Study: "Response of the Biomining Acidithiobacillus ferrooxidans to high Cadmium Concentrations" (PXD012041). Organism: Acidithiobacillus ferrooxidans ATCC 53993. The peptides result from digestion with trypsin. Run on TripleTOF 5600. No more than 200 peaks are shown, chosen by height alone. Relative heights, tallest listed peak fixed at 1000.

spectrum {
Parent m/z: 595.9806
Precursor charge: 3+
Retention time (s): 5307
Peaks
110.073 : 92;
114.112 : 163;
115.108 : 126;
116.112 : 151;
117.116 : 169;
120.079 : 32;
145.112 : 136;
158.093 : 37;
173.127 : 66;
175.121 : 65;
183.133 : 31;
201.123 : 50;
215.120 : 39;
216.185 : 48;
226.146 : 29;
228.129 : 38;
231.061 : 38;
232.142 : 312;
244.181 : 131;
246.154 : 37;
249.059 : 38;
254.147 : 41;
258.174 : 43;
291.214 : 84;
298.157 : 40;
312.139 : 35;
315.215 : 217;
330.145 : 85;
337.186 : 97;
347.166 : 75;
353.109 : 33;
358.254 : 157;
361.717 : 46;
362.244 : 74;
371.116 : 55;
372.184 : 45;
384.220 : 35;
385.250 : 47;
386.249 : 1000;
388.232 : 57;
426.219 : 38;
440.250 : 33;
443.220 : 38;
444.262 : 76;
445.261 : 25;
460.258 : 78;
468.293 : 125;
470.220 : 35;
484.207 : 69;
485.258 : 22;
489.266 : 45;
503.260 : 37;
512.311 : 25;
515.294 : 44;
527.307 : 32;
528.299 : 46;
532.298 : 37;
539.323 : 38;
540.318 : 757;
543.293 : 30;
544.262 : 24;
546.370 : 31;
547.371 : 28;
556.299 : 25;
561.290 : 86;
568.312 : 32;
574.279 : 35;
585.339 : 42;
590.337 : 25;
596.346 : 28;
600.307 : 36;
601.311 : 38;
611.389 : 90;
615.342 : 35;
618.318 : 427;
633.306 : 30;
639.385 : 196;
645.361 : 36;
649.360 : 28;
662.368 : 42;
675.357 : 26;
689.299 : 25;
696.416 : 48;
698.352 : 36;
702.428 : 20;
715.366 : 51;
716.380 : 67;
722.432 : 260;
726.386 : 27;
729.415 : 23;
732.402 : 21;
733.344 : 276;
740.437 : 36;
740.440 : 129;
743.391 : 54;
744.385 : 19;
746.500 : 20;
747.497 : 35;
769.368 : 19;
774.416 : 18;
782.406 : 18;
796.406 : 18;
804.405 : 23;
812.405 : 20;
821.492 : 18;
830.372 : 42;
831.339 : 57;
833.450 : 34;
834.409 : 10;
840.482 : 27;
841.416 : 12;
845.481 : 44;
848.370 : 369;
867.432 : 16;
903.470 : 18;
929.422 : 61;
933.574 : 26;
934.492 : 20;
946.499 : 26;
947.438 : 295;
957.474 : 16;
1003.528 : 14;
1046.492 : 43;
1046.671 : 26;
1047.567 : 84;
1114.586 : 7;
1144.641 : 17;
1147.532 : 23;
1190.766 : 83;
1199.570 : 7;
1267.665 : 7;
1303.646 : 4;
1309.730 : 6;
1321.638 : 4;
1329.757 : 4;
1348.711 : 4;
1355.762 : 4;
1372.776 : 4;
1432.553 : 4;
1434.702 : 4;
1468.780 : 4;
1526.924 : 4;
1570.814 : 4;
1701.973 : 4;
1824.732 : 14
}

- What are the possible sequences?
  [iTRAQ4plex]-VAAPGVTVVDDGTLDGR (0.99)

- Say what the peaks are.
  - b_3, 386.249
- b_5, 540.318
- y_6, 618.318
- y_8, 848.370
- y_2, 232.142
- y_9, 947.438
- y_7, 733.344
- b_7-18, 722.432
- b_2, 315.215
- b_6, 639.385
- reporter, 117.116
- reporter, 114.112
- a_3, 358.254
- reporter, 116.112
- b_1, 244.181
- b_7, 740.440
- reporter, 115.108
- y_5, 561.290
- y_3-17, 330.145
- y_4, 460.258
- y_3, 347.166
- int(VT-28), 173.127
- y_1, 175.121
- y_9-18, 929.422
- y_8-17, 831.339
- int(VT), 201.123
- a_1, 216.185
- y_10, 1046.492
- y_8-18, 830.372
- int(PGV), 254.147
- y_4-17, 443.220
- int(DD), 231.061
- y_1-17, 158.093
- y_6-18, 600.307
- y_11^2, 574.279
- y_5-18, 543.293
- y_5-17, 544.262
- y_11, 1147.532
- b_8-18, 821.492
- y_13, 1303.646